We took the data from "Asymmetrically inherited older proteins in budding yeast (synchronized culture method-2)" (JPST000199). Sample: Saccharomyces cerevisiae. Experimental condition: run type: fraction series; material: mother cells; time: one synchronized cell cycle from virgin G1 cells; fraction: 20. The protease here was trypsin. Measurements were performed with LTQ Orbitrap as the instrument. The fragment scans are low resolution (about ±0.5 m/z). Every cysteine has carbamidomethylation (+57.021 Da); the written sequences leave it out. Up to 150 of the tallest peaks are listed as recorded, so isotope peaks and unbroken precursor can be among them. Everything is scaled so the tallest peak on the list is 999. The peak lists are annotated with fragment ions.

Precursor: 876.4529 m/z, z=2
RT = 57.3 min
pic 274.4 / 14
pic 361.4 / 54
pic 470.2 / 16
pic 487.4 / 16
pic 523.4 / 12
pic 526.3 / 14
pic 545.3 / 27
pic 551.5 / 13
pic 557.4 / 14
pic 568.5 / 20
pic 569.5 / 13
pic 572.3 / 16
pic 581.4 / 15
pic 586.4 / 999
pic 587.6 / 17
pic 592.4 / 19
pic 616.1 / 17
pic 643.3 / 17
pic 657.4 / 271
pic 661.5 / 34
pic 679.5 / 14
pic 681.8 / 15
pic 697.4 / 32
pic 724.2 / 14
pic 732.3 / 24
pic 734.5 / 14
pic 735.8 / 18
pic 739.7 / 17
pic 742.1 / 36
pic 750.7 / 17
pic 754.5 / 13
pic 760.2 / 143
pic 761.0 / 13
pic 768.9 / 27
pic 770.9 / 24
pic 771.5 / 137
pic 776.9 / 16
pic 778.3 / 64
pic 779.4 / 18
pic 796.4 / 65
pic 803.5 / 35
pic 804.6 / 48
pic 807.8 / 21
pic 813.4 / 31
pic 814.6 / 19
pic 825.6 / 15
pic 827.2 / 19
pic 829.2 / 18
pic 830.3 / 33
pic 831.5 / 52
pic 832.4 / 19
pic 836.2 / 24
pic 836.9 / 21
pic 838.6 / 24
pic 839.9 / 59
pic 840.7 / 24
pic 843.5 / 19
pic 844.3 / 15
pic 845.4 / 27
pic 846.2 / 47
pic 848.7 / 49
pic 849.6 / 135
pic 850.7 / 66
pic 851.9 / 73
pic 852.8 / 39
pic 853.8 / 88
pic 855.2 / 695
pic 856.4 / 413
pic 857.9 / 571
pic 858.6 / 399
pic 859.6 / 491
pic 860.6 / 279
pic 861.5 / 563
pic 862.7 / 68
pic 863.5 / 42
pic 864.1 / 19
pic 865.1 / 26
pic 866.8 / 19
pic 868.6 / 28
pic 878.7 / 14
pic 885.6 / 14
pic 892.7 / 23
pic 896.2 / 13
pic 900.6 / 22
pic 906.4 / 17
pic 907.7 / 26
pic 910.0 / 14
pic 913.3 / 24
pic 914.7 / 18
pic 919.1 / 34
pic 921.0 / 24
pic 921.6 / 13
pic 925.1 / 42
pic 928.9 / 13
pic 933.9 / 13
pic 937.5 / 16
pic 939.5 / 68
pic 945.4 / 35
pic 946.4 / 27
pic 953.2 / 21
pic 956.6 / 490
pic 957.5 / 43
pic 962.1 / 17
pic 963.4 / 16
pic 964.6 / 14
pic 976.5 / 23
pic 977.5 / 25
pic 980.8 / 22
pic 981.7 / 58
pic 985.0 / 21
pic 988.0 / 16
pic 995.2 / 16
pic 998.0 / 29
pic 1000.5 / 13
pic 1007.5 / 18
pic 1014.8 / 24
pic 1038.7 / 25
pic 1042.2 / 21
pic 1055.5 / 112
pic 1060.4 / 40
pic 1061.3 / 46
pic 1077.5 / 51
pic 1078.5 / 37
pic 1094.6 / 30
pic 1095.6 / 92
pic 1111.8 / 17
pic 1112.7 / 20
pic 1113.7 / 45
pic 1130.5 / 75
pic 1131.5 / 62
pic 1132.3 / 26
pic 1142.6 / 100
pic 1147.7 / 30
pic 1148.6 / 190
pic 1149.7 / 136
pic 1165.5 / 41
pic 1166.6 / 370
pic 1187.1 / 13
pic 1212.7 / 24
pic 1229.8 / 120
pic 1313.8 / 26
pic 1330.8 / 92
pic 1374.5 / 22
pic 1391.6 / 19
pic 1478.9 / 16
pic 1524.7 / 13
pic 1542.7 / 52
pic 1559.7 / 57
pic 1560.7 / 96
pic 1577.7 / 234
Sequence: no reliable match